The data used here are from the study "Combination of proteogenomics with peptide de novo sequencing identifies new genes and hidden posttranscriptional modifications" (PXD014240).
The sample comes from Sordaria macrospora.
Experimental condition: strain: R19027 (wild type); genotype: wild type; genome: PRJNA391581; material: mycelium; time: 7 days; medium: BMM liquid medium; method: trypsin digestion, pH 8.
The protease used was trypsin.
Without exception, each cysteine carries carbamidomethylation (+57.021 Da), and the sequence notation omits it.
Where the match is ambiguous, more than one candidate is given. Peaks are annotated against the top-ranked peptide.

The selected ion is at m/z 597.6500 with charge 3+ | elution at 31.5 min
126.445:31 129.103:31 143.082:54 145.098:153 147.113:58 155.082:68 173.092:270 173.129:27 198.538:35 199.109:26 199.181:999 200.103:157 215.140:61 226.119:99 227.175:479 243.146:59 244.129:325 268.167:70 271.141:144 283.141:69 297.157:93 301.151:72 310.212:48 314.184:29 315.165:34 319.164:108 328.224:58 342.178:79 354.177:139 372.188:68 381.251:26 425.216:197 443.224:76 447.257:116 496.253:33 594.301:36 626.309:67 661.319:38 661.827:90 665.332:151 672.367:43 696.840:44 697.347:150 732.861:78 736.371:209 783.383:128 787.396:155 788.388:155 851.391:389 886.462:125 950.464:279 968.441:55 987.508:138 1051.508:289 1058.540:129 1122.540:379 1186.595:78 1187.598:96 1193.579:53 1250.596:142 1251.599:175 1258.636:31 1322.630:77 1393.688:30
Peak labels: 199.181 -> a2; 227.175 -> b2; 851.391 -> y8; 1122.540 -> y11; 244.129 -> y2-H2O; 1051.508 -> y10; 950.464 -> y9; 173.092 -> internal-TA; 736.371 -> y7; 1251.599 -> y13 13C; 200.103 -> internal-AAG; 787.396 -> y8-CH4SO; 145.098 -> internal-TA-CO; 665.332 -> y6; 271.141 -> internal-AAAG; 1250.596 -> y13; 987.508 -> y10-CH4SO; 886.462 -> y9-CH4SO; 447.257 -> y4; 319.164 -> y3; 301.151 -> y3-H2O; 155.082 -> internal-TA-H2O; 215.140 -> internal-LT; 328.224 -> b3; 147.113 -> y1; 143.082 -> internal-AA; 1193.579 -> y12; 310.212 -> b3-H2O; 696.840 -> y15++; 672.367 -> y7-CH4SO; 661.319 -> y14++; 594.301 -> y5; 315.165 -> internal-TAAA; 129.103 -> y1-H2O; 381.251 -> b4-H2O
Best match: ILTAAAGAATVDAAM[Oxidation]KGDK
Probability: 0.99
Mods: oxidation on M15
Precursor error: +2.1 ppm
From protein: Uncharacterized protein (SMACR_04299, A0A8S9A4A4)
Order not shown by the fragments: G17-D18